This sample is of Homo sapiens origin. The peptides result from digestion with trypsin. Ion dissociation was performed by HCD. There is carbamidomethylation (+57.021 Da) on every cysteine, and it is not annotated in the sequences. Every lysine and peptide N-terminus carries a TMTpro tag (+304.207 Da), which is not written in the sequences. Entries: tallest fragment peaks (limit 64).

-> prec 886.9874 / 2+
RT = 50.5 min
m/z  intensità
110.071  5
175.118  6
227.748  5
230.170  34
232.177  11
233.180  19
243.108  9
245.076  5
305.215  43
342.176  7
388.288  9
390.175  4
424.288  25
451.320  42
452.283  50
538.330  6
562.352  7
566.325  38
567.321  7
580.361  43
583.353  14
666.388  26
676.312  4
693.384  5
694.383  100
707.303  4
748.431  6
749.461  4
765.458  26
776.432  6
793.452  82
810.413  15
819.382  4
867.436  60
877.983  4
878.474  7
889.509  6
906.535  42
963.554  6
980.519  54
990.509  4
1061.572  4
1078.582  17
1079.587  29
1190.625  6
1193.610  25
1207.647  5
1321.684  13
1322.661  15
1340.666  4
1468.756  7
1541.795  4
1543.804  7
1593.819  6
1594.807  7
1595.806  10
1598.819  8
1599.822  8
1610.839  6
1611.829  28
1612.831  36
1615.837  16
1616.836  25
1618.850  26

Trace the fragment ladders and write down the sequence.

Charge 2+ and m/z 886.9874 put the neutral mass of the precursor at 1771.960 Da.

From the C-terminus, the y series, with water plus one proton (19.018) as its origin:
y1 451.320: +432.302 = K(+304.21)
y2 580.361: +129.041 = E
y4 810.413: +230.052 = maybe D + D
y5 867.436: +57.023 = G
y6 980.519: +113.083 = L/I
y7 1079.587: +99.068 = V
y8 1207.647: +128.060 = Q
y9 1321.684: +114.037 = N
Remaining mass between the last y ion and MH+: 451.28 = F with the terminal +304.21

b series, reading in from the N-terminus, initial value a proton (1.007):
b1 452.283: +451.276 = F with the terminal +304.21
b2 566.325: +114.042 = N
b3 694.383: +128.058 = Q
b4 793.452: +99.069 = V
b5 906.535: +113.083 = L/I
b6 963.554: +57.019 = G
b7 1078.582: +115.028 = D
b8 1193.610: +115.028 = D
b9 1322.661: +129.051 = E
What remains between the final b ion and the whole peptide (MH+, less water)? 432.30 = K(+304.21)

The peptide FNQVLGDDEK is the match, with a theoretical mass of 1771.960 Da. These steps cannot tell L from I.

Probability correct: 0.99
Peak identities: 451.320 = y1; 580.361 = y2; 810.413 = y4; 867.436 = y5; 980.519 = y6; 1079.587 = y7; 1207.647 = y8; 1321.684 = y9; 452.283 = b1; 566.325 = b2; 694.383 = b3; 793.452 = b4; 906.535 = b5; 963.554 = b6; 1078.582 = b7; 1193.610 = b8; 1322.661 = b9; 562.352 = y2-H2O; 1190.625 = y8-NH3; 776.432 = b4-NH3; 889.509 = b5-NH3; 424.288 = a1; 538.330 = a2; 666.388 = a3; 765.458 = a4; 877.983 = precursor-H2O++; 878.474 = precursor-NH3++; 243.108 = int NQ; 245.076 = int DE; 342.176 = int NQV; 305.215 = intact tag